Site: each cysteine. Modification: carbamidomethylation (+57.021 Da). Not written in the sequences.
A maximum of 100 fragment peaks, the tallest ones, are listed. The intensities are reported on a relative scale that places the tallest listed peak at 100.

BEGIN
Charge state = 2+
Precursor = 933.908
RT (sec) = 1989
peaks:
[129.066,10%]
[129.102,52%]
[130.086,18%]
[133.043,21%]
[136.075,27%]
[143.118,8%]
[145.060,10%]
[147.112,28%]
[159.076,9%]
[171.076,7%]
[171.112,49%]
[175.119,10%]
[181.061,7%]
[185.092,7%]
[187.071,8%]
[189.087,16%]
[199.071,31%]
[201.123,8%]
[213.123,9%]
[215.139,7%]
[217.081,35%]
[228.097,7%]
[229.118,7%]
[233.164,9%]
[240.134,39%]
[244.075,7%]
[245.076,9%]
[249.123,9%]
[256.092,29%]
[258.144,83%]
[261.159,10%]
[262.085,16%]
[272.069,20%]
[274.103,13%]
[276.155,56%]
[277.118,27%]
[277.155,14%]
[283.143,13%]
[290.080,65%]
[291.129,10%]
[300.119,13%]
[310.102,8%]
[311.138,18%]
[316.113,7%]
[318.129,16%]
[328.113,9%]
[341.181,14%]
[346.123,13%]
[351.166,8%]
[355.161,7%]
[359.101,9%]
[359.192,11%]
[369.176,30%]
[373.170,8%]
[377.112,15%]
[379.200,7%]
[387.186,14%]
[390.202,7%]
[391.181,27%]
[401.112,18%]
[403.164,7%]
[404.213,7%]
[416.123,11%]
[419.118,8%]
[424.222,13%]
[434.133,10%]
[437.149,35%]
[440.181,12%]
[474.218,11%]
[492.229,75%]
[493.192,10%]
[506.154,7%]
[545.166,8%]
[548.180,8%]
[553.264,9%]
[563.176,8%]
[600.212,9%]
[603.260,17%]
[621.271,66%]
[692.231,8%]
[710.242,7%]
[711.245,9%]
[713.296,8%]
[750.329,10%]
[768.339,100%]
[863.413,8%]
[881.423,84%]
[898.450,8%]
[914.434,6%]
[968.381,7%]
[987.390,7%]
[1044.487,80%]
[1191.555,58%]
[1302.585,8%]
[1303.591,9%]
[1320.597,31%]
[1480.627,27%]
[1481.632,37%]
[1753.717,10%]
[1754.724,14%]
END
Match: IGSECEFYLFETDEK - confident, 99%
Matched intensity: 84%
Bond coverage: 14 of 14
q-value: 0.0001
Fragment annotation:
- 147.112: y1
- 276.155: y2
- 391.181: y3
- 492.229: y4
- 621.271: y5
- 768.339: y6
- 881.423: y7
- 1044.487: y8
- 1191.555: y9
- 1320.597: y10
- 1480.627: y11
- 1753.717: y14
- 171.112: b2
- 258.144: b3
- 387.186: b4
- 129.102: y1-H2O
- 130.086: y1-NH3
- 373.170: y3-H2O
- 474.218: y4-H2O
- 603.260: y5-H2O
- 750.329: y6-H2O
- 863.413: y7-H2O
- 1302.585: y10-H2O
- 240.134: b3-H2O
- 369.176: b4-H2O
- 968.381: b8-H2O
- 143.118: a2
- 359.192: a4
- 145.060: internal GS
- 189.087: internal SE-CO
- 199.071: internal SE-H2O
- 217.081: internal SE
- 233.164: internal LF-CO
- 245.076: internal DE
- 249.123: internal EF-CO
- 256.092: internal GSE-H2O
- 261.159: internal LF
- 262.085: internal EC-CO
- 272.069: internal EC-H2O
- 274.103: internal GSE
- 277.118: internal EF
- 277.155: internal YL
- 283.143: internal FY-CO
- 290.080: internal EC
- 311.138: internal FY
- 328.113: internal ETD-H2O
- 346.123: internal ETD
- 359.101: internal SEC-H2O
- 377.112: internal SEC
- 390.202: internal LFE
- 424.222: internal FYL
- 434.133: internal GSEC
- 437.149: internal CEF
- 440.181: internal EFY
- 493.192: internal FETD
- 506.154: internal SECE
- 553.264: internal EFYL
- 600.212: internal CEFY
- 133.043: immonium C(cam)
- 136.075: immonium Y
- 1303.591: y10-H2O iso1
- 1481.632: y11 iso1
- 1754.724: y14 iso1

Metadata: The protease used was trypsin. Instrument: Q Exactive (fragmentation by HCD).